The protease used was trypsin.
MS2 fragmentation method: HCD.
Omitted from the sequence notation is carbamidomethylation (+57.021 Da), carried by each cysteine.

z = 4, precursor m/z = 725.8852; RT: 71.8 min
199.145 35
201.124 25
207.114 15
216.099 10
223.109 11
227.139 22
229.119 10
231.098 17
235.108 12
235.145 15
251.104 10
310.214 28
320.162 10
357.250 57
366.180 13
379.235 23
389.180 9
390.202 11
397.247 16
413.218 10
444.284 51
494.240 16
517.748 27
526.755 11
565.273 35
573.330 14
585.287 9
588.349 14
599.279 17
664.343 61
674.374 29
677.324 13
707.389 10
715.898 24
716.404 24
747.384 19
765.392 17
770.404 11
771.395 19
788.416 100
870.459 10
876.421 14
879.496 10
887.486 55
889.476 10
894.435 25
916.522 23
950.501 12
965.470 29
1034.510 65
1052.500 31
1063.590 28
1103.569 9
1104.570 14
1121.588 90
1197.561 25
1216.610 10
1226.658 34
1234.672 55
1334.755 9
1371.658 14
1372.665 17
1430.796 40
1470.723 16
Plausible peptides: {"IDHQAVTEASYVGVPVISFVNTESPLK": "99%"}
Modifications: none; Calculated monoisotopic mass: 2899.4967 Da; Measured neutral mass: 2899.512 Da
Assigned peaks:
* 201.124 = a2
* 207.114 = int. SF-CO
* 216.099 = int. NT
* 223.109 = int. SY-CO
* 229.119 = b2
* 231.098 = int. TE
* 235.108 = int. SF
* 251.104 = int. SY
* 310.214 = int. PVI
* 320.162 = int. YVG
* 357.250 = y3
* 366.180 = b3
* 397.247 = int. PVIS
* 444.284 = y4
* 494.240 = b4
* 517.748 = b10-H2O²⁺
* 526.755 = b10²⁺
* 565.273 = b5
* 573.330 = y5
* 599.279 = b11-H2O²⁺
* 664.343 = b6
* 674.374 = y6
* 677.324 = b13-H2O²⁺
* 707.389 = y13-NH3²⁺
* 715.898 = y13²⁺
* 716.404 = y13²⁺ iso1
* 747.384 = b7-H2O
* 765.392 = b7
* 770.404 = y7-H2O
* 771.395 = y7-NH3
* 788.416 = y7
* 870.459 = y8-NH3
* 876.421 = b8-H2O
* 887.486 = y8
* 894.435 = b8
* 965.470 = b9
* 1052.500 = b10
* 1103.569 = y10-H2O
* 1104.570 = y10-NH3
* 1121.588 = y10
* 1197.561 = b11-H2O
* 1234.672 = y11
* 1371.658 = b13
* 1372.665 = b13 iso1
* 1430.796 = y13
* 1470.723 = b14